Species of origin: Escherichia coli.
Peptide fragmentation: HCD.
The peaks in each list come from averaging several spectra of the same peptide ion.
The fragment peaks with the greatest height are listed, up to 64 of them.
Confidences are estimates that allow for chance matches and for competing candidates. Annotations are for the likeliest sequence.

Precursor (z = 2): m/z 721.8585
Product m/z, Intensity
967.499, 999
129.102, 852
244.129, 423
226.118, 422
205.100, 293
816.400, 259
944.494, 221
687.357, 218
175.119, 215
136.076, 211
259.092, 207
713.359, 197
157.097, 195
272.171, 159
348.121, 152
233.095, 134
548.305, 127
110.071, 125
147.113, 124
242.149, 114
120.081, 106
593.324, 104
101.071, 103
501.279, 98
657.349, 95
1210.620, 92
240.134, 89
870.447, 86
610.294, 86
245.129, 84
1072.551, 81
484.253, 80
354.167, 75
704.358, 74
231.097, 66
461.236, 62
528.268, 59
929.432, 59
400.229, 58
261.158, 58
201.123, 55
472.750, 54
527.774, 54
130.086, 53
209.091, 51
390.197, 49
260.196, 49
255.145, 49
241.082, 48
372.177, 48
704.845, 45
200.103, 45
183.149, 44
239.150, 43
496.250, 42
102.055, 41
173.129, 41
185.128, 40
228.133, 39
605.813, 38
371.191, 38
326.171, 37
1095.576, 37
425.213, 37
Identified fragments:
175.119 y1 +R
425.213 y3 +YS
496.250 y4 +A
610.294 y5 +N
870.447 y7 +FL
967.499 y8 +P
484.253 y8 2+
548.305 y9 2+ +K
1210.620 y10 +D
605.813 y10 2+
233.095 b2 +TM
348.121 b3 +D
816.400 b7-NH3
205.100 a2
120.081 immonium F
136.076 immonium Y
Top hit: TMDKPFLNAYSR (0.99)
Modified residues: none
Chemical formula: C64H99N17O19S
Theoretical neutral mass: 1441.7024 Da
Intensity explained: 35%
Source protein: Malate synthase A (aceB, P08997)
Location: 302-313
Taxon: Escherichia coli
Stretches of unproven order: T1-M2, F6-L7, Y10-S11